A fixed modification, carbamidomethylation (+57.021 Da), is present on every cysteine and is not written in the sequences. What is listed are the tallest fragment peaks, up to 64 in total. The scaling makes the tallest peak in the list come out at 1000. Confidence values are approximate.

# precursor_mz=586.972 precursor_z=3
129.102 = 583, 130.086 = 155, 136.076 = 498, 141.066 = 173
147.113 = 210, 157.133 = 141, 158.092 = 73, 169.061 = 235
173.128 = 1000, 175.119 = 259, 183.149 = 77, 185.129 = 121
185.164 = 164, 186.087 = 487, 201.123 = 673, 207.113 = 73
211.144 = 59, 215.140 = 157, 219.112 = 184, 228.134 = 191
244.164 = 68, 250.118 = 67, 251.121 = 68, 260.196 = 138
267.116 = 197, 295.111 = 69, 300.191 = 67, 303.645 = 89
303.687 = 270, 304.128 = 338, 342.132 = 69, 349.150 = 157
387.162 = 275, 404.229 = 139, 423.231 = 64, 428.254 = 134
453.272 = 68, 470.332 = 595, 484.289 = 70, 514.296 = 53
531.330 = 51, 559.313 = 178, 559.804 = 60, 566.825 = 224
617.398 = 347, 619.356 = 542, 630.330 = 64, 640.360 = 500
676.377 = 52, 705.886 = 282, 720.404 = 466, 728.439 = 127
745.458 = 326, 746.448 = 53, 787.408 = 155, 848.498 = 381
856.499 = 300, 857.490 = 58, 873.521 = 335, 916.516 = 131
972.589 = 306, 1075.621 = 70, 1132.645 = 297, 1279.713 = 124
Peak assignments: 619.356 y5, 640.360 y12^2+, 136.076 Y immonium, 186.087 b2, 720.404 y6, 848.498 y7, 1132.645 y11, 705.886 y13^2+, 175.119 y1, 169.061 b2-17, 566.825 y11^2+, 228.134 int. GGL, 349.150 b3, 787.408 y14^2+, 1279.713 y12, 158.092 a2, 1075.621 y10, 423.231 y3
Peptide matches:
1) ANYMFGGGLKTPVTFR (very high, 99%)
Chemical formula: C81H123N21O21S
Calculated monoisotopic mass: 1757.8923 Da
Matched intensity: 36%
Source protein: Alpha-ketoacid dehydrogenase subunit beta (IGS65_008295, A0AAX1K1N5)
Protein's organism: Streptococcus mutans
Residues whose order the peaks leave open: A1-N2, G7-L9, P12-V13, T14-F15
Apparently also in the isolation window: SLVQQFPIIK (2+), giving 147.113 y1, 201.123 b2, 260.196 y2, 300.191 b3, 470.332 y4, 617.398 y5, 745.458 y6, 873.521 y7, 972.589 y8

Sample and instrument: The sample was prepared from Streptococcus mutans serotype C. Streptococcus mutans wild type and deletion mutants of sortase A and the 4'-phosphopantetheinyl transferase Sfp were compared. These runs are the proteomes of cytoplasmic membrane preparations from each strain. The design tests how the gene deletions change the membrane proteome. The sample: material: cytoplasmic membrane; medium: Terleckyj defined medium; genotype: wild type. The digestion used trypsin. Instrument of acquisition: Q Exactive HF.